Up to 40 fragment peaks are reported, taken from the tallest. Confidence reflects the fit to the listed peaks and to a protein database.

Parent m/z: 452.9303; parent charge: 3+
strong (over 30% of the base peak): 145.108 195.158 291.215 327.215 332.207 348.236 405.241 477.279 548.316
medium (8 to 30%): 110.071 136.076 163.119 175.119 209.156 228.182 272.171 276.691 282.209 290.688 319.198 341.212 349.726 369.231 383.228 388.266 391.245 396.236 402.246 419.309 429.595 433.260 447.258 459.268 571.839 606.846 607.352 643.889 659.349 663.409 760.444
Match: [iTRAQ4plex]-K[iTRAQ4plex]YTQAEGK[iTRAQ4plex], almost certain
PTMs: an iTRAQ 4-plex tag on the N-terminus, an iTRAQ 4-plex tag on K1 and an iTRAQ 4-plex tag on K8
Molecular formula: C52[13C]9H101N14[15N]3O17
Monoisotopic mass: 1355.7774 Da
Precursor mass error: -6.2 ppm
Intensity explained: 54%
Bond coverage: 7 of 7
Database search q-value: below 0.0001
Source protein: Acylphosphatase-1 (Acyp1, P56376)
Organism: Mus musculus
Measured neutral mass: 1355.769 Da
Assigned peaks:
- immonium Y, 136.08
- whole tag, 145.11
- b(1)^2, 209.16
- b(2)^2, 290.69
- y(1), 291.22
- b(3)-H2O^2, 332.21
- b(3)^2, 341.21
- y(2), 348.24
- b(4)-H2O^2, 396.24
- b(4)^2, 405.24
- prec-NH3^3, 447.26
- y(3)-H2O, 459.27
- y(3), 477.28
- y(4), 548.32
- y(5)-NH3, 659.35
- b(3)-H2O, 663.41

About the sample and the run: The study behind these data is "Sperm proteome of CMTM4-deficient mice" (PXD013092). Organism(s): Mus musculus. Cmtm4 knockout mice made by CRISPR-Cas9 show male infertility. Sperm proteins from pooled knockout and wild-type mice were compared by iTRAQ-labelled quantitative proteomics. Recorded for this sample: material: sperm; itraq mix: Cmtm4 knockout and wild type. The peptides result from digestion with trypsin. The mass spectrometer was Q Exactive.